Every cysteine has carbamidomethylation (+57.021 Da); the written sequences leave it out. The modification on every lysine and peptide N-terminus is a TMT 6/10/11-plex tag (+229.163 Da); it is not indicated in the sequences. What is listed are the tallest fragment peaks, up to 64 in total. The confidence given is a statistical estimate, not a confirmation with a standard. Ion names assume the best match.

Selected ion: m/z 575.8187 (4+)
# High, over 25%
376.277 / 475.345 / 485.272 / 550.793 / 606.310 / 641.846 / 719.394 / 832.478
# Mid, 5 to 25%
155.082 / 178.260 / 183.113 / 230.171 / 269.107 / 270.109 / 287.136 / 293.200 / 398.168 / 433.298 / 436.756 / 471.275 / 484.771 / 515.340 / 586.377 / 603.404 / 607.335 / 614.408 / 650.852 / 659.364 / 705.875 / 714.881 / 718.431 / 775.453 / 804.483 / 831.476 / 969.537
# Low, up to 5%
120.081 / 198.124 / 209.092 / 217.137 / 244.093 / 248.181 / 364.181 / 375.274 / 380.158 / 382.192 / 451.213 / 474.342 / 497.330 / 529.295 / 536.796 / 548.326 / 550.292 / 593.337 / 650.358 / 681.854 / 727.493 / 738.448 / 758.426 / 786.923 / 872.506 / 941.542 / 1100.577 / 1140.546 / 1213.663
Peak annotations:
376.277 → y1 +K
475.345 → y2 +V
603.404 → y3 +Q
718.431 → y4 +D
775.453 → y5 +G
872.506 → y6 +P
436.756 → y6^2
606.310 → b4
719.394 → b5 +L
832.478 → b6 +L
969.537 → b7 +H
485.272 → b7^2
1100.577 → b8 +M
550.793 → b8^2
1213.663 → b9 +L
607.335 → b9^2
650.852 → b10^2 +S
714.881 → b11^2 +Q
586.377 → y3-NH3
758.426 → y5-NH3
641.846 → b10-H2O^2
705.875 → b11-H2O^2
804.483 → a6
941.542 → a7
155.082 → internal PG
244.093 → internal DQ
269.107 → internal HM
270.109 → internal PGD
382.192 → internal LHM
398.168 → internal QPGD
120.081 → imm F
230.171 → cleaved tag
Peptide call: GFGDLLHMLSQPGDQVK
Posterior probability: 99%
Elemental formula: C97[13C]8H168N24[15N]2O29S
Theoretical neutral mass: 2299.2400 Da
Precursor mass error: +2.5 ppm
Explained intensity: 83%
Bonds covered: 13 of 16
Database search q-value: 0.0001
Protein's organism: Cricetulus griseus
Order not shown by the fragments: G1-D4

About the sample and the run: Species of origin: Cricetulus griseus. Recorded for this sample: tmt channels: CHO-K1-IgG cells, CHL-YN-IgG cells, lung tissue (triplicates); fraction: 24. The enzyme used for digestion was trypsin. Fragment spectra were generated by HCD and measured on Orbitrap Fusion Lumos.